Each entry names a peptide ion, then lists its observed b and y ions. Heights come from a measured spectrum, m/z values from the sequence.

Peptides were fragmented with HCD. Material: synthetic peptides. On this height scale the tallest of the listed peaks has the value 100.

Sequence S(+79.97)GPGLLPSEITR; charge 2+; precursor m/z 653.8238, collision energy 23
  175.119[1] [y1]
  276.167[3] [y2]
  322.080[1] [b3]
  379.101[10] [b4]
  389.251[2] [y3]
  492.185[18] [b5]
  518.293[1] [y4]
  541.814[16] [y10++]
  570.325[2] [y11++]
  702.378[100] [y6]
  815.462[69] [y7]
  928.546[8] [y8]
  985.568[6] [y9]

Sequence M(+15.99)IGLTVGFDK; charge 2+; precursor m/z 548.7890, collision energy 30
  147.113[9] [y1]
  261.127[17] [b2]
  262.140[8] [y2]
  318.148[12] [b3]
  409.208[4] [y3]
  431.232[2] [b4]
  466.230[18] [y4]
  565.298[15] [y5]
  666.346[27] [y6]
  779.430[8] [y7]
  836.451[100] [y8]
  949.535[7] [y9]

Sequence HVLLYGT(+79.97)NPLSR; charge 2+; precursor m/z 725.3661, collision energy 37
  175.119[12] [y1]
  237.135[100] [b2]
  262.151[5] [y2]
  350.219[31] [b3]
  375.235[2] [y3]
  463.303[11] [b4]
  472.288[31] [y4]
  586.331[19] [y5]
  626.366[2] [b5]
  683.388[2] [b6]
  987.430[4] [y8]
  1100.514[3] [y9]
  1213.598[5] [y10]

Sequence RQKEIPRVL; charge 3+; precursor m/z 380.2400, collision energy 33
  132.102[2] [y1]
  242.666[6] [y4++]
  271.656[16] [b4++]
  285.167[10] [b2]
  328.198[3] [b5++]
  387.271[4] [y3]
  413.262[17] [b3]
  454.775[2] [b7++]
  484.324[100] [y4]
  542.305[27] [b4]
  597.408[14] [y5]
  726.451[6] [y6]

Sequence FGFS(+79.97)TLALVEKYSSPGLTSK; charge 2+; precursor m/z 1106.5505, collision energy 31
  147.113[5] [y1]
  205.097[3] [b2]
  234.145[13] [y2]
  335.193[27] [y3]
  352.166[5] [b3]
  448.277[4] [y4]
  505.298[7] [y5]
  602.351[100] [y6]
  689.383[30] [y7]
  740.406[6] [y14++]
  776.415[34] [y8]
  796.948[7] [y15++]
  804.333[5] [b7]
  847.472[6] [y16++]
  917.417[4] [b8]
  939.478[41] [y9]
  1033.016[3] [y19++]
  1067.573[37] [y10]
  1196.616[75] [y11]
  1295.684[59] [y12]
  1408.768[41] [y13]
  1479.805[38] [y14]
  1592.889[8] [y15]

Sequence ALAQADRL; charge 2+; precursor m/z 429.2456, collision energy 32
  132.102[1] [y1]
  185.128[33] [b2]
  256.166[4] [b3]
  288.203[13] [y2]
  301.666[2] [y5++]
  337.185[1] [y6++]
  403.230[7] [y3]
  474.267[41] [y4]
  602.326[35] [y5]
  673.363[100] [y6]
  786.447[3] [y7]

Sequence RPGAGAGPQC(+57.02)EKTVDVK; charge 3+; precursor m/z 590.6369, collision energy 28
  147.113[14] [y1]
  246.181[61] [y2]
  254.161[2] [b2]
  332.680[2] [b8++]
  345.213[1] [y6++]
  361.208[2] [y3]
  396.709[2] [b9++]
  439.241[1] [b5]
  489.750[2] [y8++]
  510.278[4] [b6]
  541.246[2] [b11++]
  561.324[3] [y5]
  567.300[14] [b7]
  602.306[2] [y10++]
  605.293[3] [b12++]
  630.816[1] [y11++]
  655.817[7] [b13++]
  689.419[3] [y6]
  705.351[5] [b14++]
  762.865[100] [b15++]
  792.411[7] [b9]
  807.401[3] [y16++]
  812.399[6] [b16++]
  818.462[3] [y7]
  952.442[2] [b10]
  978.492[5] [y8]
  1081.484[6] [b11]